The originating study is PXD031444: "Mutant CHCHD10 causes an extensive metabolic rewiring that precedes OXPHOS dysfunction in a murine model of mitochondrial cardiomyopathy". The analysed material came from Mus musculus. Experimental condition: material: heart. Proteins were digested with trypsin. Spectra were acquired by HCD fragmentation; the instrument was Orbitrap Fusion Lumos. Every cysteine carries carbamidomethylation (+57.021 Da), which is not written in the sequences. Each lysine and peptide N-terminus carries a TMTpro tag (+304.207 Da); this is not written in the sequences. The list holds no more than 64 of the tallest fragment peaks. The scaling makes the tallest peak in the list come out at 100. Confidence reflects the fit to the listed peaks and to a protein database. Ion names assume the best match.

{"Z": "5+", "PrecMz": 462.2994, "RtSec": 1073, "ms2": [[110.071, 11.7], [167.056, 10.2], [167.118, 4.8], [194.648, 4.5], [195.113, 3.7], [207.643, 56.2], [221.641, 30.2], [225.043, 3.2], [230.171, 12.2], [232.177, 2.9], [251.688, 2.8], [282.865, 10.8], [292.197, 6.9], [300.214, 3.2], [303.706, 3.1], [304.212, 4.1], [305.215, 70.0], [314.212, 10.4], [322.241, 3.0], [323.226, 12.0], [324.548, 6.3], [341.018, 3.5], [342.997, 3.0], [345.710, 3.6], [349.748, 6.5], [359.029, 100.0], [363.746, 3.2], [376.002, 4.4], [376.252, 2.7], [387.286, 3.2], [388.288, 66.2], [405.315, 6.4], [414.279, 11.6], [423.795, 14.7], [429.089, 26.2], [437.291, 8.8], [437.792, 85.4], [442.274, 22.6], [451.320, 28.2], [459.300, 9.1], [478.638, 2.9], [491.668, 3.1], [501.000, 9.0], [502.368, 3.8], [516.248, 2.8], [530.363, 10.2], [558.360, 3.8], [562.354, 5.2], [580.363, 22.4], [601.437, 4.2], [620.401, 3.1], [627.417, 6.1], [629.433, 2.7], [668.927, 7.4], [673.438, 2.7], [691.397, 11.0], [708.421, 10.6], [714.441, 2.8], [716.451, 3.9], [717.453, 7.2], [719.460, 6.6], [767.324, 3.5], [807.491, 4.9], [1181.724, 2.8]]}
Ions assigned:
- 437.79: b2(2+)
- 305.22: cleaved tag
- 221.64: b1(2+)
- 451.32: y1
- 442.27: b1
- 580.36: y2
- 110.07: immonium H
- 414.28: a1
- 691.40: y3-NH3
- 708.42: y3
- 501.00: b5(3+)
- 668.93: y6(2+)
- 717.45: y7(2+)
- 292.20: b2(3+)
- 324.55: b3(3+)
- 627.42: int. KPP
- 562.35: y2-H2O
- 807.49: y4
- 345.71: y3-H2O(2+)
- 620.40: y5(2+)
- 478.64: y7(3+)
- 629.43: int. PKV
Top candidate: HKPPKVQEK
Conf.: 99%
Chemical formula: C81[13C]28H183N19[15N]8O25 | Precursor mass error: +1.1 ppm | Matched intensity: 45% | Cleavages seen: 8 of 8 | Observed mass: 2306.461 Da | Residues whose order the peaks leave open: none